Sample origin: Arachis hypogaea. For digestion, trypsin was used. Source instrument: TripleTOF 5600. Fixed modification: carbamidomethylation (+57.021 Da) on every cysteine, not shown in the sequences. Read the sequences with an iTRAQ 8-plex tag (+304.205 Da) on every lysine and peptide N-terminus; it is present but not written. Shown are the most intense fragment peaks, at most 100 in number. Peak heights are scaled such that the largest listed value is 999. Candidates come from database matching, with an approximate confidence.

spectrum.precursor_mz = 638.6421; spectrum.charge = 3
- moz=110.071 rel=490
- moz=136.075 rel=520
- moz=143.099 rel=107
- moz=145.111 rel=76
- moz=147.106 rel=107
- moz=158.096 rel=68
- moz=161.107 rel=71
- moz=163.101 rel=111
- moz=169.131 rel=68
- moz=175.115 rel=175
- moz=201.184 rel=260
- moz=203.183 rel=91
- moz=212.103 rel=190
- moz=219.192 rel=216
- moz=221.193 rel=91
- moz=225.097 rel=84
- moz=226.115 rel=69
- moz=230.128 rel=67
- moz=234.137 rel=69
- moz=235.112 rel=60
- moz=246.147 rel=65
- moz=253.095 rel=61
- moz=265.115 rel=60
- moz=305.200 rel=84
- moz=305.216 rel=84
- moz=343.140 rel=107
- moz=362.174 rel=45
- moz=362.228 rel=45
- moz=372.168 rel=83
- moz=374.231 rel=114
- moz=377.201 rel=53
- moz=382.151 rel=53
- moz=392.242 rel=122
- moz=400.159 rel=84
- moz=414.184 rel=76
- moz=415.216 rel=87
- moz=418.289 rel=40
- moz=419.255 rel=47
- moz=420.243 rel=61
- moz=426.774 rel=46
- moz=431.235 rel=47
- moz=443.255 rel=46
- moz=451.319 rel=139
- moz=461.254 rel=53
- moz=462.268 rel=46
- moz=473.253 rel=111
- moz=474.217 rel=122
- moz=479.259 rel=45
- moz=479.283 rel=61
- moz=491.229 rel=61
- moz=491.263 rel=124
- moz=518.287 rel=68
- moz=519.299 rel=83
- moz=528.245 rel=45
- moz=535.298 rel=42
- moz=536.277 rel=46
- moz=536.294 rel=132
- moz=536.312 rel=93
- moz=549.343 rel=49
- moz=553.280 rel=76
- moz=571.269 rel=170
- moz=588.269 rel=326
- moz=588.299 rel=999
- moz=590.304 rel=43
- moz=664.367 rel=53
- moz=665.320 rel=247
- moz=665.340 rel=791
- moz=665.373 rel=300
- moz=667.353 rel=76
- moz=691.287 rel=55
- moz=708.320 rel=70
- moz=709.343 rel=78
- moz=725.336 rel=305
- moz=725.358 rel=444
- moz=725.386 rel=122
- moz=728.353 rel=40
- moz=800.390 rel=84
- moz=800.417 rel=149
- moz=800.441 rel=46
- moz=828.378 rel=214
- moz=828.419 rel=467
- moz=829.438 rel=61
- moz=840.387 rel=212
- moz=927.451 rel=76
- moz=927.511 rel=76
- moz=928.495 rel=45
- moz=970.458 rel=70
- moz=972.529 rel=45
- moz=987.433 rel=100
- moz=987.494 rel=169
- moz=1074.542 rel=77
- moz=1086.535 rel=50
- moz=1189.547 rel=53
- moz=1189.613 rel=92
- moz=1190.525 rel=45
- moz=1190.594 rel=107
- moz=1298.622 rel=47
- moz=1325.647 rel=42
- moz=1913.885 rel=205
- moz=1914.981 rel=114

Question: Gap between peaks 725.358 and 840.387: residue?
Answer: The distance between the peaks is 115.029, which fits the residue mass of aspartate (D), 115.027.

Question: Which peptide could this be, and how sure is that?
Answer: SSGEYVFDHPNMAR
Certainty: almost certain

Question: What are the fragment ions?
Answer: 110.071 [imm. H] | 136.075 [imm. Y] | 158.096 [y1-NH3] | 305.216 [intact tag] | 362.174 [int VFD] | 377.201 [y3] | 392.242 [b1] | 414.184 [int PNMA] | 474.217 [y4-NH3] | 479.283 [b2] | 518.287 [b3-H2O] | 536.294 [b3] | 571.269 [y5-NH3] | 588.299 [y5] | 665.340 [b4] | 708.320 [y6-NH3] | 725.358 [y6] | 800.417 [a5] | 828.419 [b5] | 840.387 [y7] | 987.433 [y8] | 1074.542 [b7] | 1086.535 [y9] | 1189.547 [b8]